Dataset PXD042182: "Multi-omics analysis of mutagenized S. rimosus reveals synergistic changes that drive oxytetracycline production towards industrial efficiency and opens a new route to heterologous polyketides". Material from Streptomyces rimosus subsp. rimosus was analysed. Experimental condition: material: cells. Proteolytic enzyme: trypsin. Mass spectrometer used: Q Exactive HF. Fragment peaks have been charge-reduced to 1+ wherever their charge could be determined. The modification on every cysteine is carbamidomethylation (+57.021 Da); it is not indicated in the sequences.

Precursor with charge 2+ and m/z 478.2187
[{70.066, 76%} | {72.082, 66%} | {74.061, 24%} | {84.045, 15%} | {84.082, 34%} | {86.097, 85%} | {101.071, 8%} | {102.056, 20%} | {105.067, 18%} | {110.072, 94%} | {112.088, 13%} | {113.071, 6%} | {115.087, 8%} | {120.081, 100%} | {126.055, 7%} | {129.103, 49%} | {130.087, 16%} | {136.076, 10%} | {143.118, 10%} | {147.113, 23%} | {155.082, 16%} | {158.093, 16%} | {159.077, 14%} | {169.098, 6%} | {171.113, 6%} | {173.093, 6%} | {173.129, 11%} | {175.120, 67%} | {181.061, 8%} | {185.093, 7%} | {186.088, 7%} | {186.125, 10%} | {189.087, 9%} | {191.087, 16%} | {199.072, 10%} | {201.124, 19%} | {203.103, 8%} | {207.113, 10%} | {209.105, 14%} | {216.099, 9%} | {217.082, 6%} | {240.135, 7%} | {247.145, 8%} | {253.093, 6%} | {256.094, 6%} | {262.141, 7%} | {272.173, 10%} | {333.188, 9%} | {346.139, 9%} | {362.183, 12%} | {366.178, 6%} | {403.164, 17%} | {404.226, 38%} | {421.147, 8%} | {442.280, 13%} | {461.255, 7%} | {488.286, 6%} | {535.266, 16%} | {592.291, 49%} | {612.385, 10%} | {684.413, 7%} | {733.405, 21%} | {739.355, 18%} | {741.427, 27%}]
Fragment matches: 175.120 y1, 333.188 y3, 404.226 y4, 535.266 y5, 592.291 y6, 739.355 y7, 217.082 b2, 158.093 y1-NH3, 199.072 b2-H2O, 346.139 b3-H2O, 403.164 b4-H2O, 102.056 a1, 189.087 a2, 84.045 E-H2O immonium, 112.088 R-NH3 immonium, 120.081 F immonium
Best hit: ESFGMASAR (prob. 0.99)
PTMs: none | Elemental formula: C39H62N12O14S | Calculated monoisotopic mass: 954.4229 Da | Mass error: -0.1 ppm | Explained intensity: 33% | Bonds covered: 6 of 8 | Protein: GMP reductase (guaB3, A0ABY3ZAC7) | Location: 382-390 | Species: Streptomyces rimosus | Order not fixed by the main ion series: E1-S2, S7-A8